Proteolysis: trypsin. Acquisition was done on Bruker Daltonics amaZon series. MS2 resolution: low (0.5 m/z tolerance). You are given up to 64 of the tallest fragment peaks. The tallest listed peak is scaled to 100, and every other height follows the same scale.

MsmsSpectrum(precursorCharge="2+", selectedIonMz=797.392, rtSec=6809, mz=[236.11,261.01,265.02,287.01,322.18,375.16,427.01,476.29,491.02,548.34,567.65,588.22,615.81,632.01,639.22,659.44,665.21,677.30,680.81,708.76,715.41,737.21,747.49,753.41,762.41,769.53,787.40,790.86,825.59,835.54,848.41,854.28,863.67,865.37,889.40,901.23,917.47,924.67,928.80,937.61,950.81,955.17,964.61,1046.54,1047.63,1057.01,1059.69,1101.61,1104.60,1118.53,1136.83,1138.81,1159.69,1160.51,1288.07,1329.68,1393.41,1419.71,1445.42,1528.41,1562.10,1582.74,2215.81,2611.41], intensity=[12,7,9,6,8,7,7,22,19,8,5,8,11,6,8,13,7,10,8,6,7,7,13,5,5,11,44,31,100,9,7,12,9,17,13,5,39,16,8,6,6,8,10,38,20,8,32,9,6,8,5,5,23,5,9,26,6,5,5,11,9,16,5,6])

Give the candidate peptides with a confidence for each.
TYGLLEDYYTEAR
Confidence in the match: 99%
Alternative assignments: none close

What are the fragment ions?
y7 at 917.47; y8 at 1046.54; y11 at 1329.68; y9 at 1159.69; y4 at 476.29; y8 iso1 at 1047.63; b6-H2O at 659.44; b6 at 677.30; b2 at 265.02; b9 at 1118.53; b3 at 322.18; b5 at 548.34; y5 at 639.22; y3 at 375.16; b8-H2O at 937.61; y9 iso1 at 1160.51; b12 at 1419.71

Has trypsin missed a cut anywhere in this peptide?
Count: 0.

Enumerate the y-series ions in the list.
y3, y4, y5, y7, y8, y9 and y11.

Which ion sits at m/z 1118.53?
m/z 1118.53 is identified as b9, representing the first 9 residues (TYGLLEDYY), charge 1+.